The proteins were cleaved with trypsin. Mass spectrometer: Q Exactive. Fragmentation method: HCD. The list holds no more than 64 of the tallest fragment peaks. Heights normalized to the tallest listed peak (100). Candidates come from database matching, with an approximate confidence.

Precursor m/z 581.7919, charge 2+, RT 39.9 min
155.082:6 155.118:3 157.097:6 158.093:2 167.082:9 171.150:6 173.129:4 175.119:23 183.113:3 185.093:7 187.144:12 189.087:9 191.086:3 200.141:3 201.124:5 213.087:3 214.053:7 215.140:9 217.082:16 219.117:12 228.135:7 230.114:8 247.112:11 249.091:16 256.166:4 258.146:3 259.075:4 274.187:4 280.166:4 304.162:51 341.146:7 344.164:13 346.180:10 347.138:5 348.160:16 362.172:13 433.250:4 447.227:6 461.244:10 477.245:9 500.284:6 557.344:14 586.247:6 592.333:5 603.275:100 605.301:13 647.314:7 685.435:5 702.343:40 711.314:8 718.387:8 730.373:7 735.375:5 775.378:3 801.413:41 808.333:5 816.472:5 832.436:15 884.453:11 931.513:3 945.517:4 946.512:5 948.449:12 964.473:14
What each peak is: int. PS-CO = 157.097; y1-NH3 = 158.093; int. PS-H2O = 167.082; y1 = 175.119; int. PS = 185.093; a2 = 187.144; b2 = 215.140; int. M(ox)V-CO = 219.117; int. M(ox)V = 247.112; int. TM(ox) = 249.091; y2 = 304.162; b3-H2O = 344.164; int. M(ox)VV = 346.180; int. TM(ox)V = 348.160; b3 = 362.172; a4 = 433.250; int. TM(ox)VV = 447.227; b4 = 461.244; y5-NH3 = 586.247; y5 = 603.275; y6 = 702.343; y7 = 801.413; y8-CH4SO = 884.453; y8 = 948.449
Match: ITM(ox)VVPSDER
Certainty: almost certain, 99%
Also possible: none in contention
Calculated monoisotopic mass: 1161.5700 Da
Order taken from the database: I1-T2, P6-D8